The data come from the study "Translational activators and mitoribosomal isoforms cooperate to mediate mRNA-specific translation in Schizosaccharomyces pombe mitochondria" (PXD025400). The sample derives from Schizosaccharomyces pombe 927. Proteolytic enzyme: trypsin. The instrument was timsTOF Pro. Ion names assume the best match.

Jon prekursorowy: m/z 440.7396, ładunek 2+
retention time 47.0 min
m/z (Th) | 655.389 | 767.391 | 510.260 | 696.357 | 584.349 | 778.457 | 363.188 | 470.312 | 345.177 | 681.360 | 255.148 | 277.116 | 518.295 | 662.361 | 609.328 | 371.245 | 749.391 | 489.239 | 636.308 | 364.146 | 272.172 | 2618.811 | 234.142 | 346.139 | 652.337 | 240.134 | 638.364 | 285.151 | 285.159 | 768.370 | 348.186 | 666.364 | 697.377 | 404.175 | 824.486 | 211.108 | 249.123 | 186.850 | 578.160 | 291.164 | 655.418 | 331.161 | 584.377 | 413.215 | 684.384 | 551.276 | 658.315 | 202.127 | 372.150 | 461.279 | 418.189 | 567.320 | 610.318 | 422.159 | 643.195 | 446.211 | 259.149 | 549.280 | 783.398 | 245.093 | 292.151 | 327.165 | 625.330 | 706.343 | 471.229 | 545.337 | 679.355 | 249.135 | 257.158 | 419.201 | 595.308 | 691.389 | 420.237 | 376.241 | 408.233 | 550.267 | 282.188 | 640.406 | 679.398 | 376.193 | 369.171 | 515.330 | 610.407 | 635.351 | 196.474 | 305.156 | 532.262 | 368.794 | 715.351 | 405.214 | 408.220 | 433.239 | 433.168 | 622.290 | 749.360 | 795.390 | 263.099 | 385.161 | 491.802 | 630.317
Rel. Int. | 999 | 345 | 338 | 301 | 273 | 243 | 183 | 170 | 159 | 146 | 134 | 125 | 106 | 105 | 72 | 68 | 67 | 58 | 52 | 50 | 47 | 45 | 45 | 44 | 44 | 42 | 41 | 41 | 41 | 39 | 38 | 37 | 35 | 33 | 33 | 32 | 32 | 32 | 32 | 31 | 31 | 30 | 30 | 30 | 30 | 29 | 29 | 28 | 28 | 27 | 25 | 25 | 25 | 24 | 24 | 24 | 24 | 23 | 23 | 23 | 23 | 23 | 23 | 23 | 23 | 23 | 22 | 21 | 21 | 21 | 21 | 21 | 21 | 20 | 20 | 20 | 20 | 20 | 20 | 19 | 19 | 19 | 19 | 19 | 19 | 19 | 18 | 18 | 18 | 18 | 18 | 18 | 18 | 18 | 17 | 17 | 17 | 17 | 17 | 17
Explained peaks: y2 +SK = 234.142, y3 +E = 363.188, y4 +F = 510.260, y5 +V = 609.328, y6 +S = 696.357, y7 +A = 767.391, b5 = 518.295, y3-H2O = 345.177, y7-H2O = 749.391, int. ASVF = 405.214
Candidate peptides:
1. LASVFESK	very high, 99%
PTMs: none | Error: -6.3 ppm | Matched intensity: 27% | Protein: MICOS complex subunit mic60 (mic60, O59725) | Residues: 302-309 | Order not shown by the fragments: S7-K8